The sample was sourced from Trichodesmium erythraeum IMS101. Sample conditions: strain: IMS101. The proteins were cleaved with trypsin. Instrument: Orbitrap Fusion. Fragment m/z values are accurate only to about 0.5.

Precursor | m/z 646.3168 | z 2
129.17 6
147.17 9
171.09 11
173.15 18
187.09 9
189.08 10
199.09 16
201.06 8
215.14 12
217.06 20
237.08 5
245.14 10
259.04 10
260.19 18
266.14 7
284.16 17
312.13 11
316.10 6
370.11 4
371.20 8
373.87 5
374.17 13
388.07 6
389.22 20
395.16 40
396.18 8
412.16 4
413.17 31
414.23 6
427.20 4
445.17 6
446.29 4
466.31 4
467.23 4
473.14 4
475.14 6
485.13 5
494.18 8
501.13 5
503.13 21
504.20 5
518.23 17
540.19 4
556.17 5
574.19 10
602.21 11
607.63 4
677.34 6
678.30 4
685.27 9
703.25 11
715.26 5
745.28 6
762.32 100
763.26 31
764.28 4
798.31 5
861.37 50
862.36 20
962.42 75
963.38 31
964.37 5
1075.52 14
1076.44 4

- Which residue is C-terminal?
  It is lysine (K).

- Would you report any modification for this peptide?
  No, none to report.

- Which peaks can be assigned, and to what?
  147.17 (y1 +K), 260.19 (y2 +I), 389.22 (y3 +E), 518.23 (y4 +E), 762.32 (y6 +DE), 861.37 (y7 +V), 962.42 (y8 +T), 1075.52 (y9 +I), 217.06 (b2 +ES), 129.17 (y1-H2O), 371.20 (y3-H2O), 501.13 (y4-NH3), 745.28 (y6-NH3), 199.09 (b2-H2O), 312.13 (b3-H2O), 413.17 (b4-H2O), 189.08 (a2), 414.23 (b4-H2O M+1), 763.26 (y6 M+1), 862.36 (y7 M+1), 963.38 (y8 M+1), 1076.44 (y9 M+1)

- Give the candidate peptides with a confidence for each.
  * ESITVDEEEIK, high, 99%